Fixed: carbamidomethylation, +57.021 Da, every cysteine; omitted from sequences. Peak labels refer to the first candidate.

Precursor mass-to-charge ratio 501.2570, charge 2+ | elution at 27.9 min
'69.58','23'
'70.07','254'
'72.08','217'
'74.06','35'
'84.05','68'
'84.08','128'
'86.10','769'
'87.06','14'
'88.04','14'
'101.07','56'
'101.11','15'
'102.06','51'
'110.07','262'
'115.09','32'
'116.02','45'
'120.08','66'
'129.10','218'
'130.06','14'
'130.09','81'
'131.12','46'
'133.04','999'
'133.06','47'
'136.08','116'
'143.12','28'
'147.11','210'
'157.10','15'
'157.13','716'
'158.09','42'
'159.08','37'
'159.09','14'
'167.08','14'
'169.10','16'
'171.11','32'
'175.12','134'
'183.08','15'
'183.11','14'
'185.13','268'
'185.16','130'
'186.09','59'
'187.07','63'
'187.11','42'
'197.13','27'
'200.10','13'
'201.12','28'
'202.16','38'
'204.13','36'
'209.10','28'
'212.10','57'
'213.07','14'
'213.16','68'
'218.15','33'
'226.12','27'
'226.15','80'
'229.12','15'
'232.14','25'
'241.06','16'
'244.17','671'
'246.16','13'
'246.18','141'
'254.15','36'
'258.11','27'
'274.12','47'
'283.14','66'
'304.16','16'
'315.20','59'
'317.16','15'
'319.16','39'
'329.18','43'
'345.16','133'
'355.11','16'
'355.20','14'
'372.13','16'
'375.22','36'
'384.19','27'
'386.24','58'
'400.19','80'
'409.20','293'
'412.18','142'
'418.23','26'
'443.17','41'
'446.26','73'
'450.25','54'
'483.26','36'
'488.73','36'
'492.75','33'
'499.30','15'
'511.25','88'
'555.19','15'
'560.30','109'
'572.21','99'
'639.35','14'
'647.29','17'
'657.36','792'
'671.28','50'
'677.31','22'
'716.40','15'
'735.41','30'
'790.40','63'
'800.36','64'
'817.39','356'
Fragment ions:
147.11: y1
246.18: y2
375.22: y3
446.26: y4
560.30: y5
657.36: y6
329.18: y6^2
817.39: y7
409.20: y7^2
185.13: b2
345.16: b3
129.10: y1-18
130.09: y1-17
639.35: y6-18
800.36: y7-17
400.19: y7-18^2
157.13: a2
317.16: a3
158.09: int NA-28
186.09: int NA
201.12: int EV-28
212.10: int PN
229.12: int EV
274.12: int LC
283.14: int PNA
372.13: int CPN
412.18: int PNAE
443.17: int CPNA
511.25: int PNAEV
70.07: P immonium
72.08: V immonium
84.05: E-18 immonium
84.08: K-17 immonium
86.10: L/I immonium
87.06: N immonium
101.11: K immonium
102.06: E immonium
133.04: C(cam) immonium
Best candidate: ALCPNAEVK
Confidence: 0.99
Other contenders: none
Intensity explained: 68%
Backbone bonds with an ion: 7 of 8
Measured neutral mass: 1000.499 Da
Residues whose order the peaks leave open: A1-L2

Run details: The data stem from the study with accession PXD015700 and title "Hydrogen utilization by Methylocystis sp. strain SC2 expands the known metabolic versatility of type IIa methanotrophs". Biological source: Methylocystis hydrogenophila. Sample conditions: strain: SC2; material: cells. Peptides were produced with trypsin as the protease. The instrument used was Q Exactive.